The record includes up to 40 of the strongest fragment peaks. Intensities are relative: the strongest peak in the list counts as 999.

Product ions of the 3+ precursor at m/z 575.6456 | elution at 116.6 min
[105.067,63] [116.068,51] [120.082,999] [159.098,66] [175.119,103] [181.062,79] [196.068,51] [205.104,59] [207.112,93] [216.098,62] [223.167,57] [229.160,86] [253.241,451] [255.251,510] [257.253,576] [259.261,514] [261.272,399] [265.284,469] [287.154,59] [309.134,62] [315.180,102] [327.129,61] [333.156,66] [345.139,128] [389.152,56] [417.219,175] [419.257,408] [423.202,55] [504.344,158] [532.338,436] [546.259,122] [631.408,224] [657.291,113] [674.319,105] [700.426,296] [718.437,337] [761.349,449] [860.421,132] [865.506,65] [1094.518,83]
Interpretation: [TMTpro]-NLVSFVSQEAGNR
Reliability: confident
Calculated monoisotopic mass: 1723.9178 Da; Explained intensity: 53%; Backbone bonds with an ion: 10 of 12; Observed mass: 1723.915 Da; Order taken from the database: A10-N12
Labelled peaks: 120.082 [F immonium]; 761.349 [y7]; 532.338 [b2]; 419.257 [b1]; 718.437 [b4]; 700.426 [b4-H2O]; 631.408 [b3]; 417.219 [y4]; 504.344 [a2]; 860.421 [y8]; 345.139 [internal SQE]; 546.259 [y5]; 657.291 [y6-NH3]; 674.319 [y6]; 175.119 [y1]; 1094.518 [y10]; 865.506 [b5]; 216.098 [internal SQ]; 327.129 [internal SQE-H2O]

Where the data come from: Organism: Cricetulus griseus. Sample details: run type: fraction series; strain: CHO-K1 GS; material: cells; extract: tryptic peptides, high pH reversed-phase fraction; fraction: fraction 3. Protease for the digest: trypsin. Note that the instrument was timsTOF Pro.